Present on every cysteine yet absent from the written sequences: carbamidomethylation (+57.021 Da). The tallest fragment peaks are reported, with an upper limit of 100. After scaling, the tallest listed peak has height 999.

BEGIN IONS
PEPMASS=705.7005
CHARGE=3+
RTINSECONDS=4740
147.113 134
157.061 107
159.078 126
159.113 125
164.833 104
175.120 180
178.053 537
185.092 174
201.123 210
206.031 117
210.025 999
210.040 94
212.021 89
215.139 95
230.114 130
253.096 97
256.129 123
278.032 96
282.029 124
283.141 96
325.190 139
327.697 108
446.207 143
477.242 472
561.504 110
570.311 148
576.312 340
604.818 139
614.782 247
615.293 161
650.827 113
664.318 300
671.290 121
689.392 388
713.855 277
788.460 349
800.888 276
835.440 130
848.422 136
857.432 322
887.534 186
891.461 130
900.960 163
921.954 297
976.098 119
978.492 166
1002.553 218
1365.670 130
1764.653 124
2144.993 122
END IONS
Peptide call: DAKMDKSTVHDVVLVGGSTR, secure, 99%
Molecular formula: C88H151N27O31S | Precursor error: +0.3 ppm | Matched intensity: 37% | Bonds covered: 10 of 19 | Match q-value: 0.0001 | Measured neutral mass: 2114.080 Da | Order not fixed by the main ion series: D1-K3, D5-V9, G16-T19
Identified fragments: 477.242 y5+, 689.392 y7+, 788.460 y8+, 576.312 y6+, 664.318 b12++, 713.855 b13++, 614.782 b11++, 1002.553 y10+, 887.534 y9+, 175.120 y1+, 900.960 y17++, 570.311 y11++, 446.207 b4+, 835.440 y16++, 159.078 a2+

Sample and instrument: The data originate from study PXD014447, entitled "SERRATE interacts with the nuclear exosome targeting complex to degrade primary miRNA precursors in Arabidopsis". Taxonomy: Arabidopsis thaliana. The protein sample was treated with trypsin for digestion. Note that the instrument was Q Exactive.